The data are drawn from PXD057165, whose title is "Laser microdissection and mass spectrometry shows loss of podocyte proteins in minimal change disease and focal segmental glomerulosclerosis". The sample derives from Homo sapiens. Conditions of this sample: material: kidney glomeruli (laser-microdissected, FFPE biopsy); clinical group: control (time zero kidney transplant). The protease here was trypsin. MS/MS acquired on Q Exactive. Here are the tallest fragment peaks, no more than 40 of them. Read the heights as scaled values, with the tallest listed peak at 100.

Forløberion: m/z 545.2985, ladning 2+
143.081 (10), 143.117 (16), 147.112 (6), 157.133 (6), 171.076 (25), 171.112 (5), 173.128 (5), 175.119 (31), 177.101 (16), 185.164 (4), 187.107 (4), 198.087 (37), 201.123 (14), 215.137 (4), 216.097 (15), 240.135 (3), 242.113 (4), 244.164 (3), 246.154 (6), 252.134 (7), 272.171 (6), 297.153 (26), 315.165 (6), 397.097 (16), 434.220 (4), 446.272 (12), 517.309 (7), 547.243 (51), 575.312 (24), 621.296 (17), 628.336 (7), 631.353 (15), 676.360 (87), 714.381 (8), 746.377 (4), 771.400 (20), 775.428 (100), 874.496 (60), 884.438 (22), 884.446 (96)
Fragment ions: y7 at 775.43, y1 at 175.12, b3-H2O at 297.15, y5 at 575.31, b2 at 201.12, y4 at 446.27, y2 at 246.15, b3 at 315.17, a2 at 173.13
Interpretation: TVNTVESLAR (55%) / TVNVTESLAR (40%)
Two adjacent residues could be the other way round.
Observed mass: 1088.582 Da